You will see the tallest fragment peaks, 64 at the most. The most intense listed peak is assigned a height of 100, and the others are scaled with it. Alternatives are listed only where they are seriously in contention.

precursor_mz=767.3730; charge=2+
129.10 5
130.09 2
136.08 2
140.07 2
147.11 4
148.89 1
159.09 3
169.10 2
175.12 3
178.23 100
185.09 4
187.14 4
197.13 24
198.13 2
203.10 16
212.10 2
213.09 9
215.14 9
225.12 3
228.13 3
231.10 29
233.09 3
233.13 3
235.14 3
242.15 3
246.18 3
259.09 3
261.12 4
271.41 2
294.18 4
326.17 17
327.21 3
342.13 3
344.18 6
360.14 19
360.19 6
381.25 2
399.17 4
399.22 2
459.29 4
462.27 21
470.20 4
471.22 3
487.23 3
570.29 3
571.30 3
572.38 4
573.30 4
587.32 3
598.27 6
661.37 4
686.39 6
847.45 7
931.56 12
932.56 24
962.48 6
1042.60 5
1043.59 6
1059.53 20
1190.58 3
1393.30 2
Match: ITEMPDWAQPAFK
Match confidence: confident
Modifications: none
Chemical formula: C71H104N16O20S
Theoretical neutral mass: 1532.7334 Da
Explained intensity: 32%
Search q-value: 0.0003
Observed mass: 1532.731 Da
Order taken from the database: I1-T2, A8-Q9, P10-A11
Assignments: 197.13 (b(2)-H2O) | 462.27 (y(4)) | 1059.53 (y(9)) | 326.17 (b(3)-H2O) | 215.14 (b(2)) | 847.45 (y(7)) | 962.48 (y(8)) | 598.27 (int. PDWAQ) | 344.18 (b(3)) | 129.10 (y(1)-H2O) | 187.14 (a(2)) | 573.30 (y(5)-NH3) | 399.17 (int. PDW) | 661.37 (y(6)) | 147.11 (y(1)) | 294.18 (y(2)) | 159.09 (immonium W) | 1190.58 (y(10)) | 130.09 (y(1)-NH3)

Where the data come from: This one is from Arabidopsis thaliana. Experimental condition: strain: Col-0; method: IP-MS, 140 min gradient, Orbitrap. Cleaved with trypsin. Spectra were acquired by HCD fragmentation.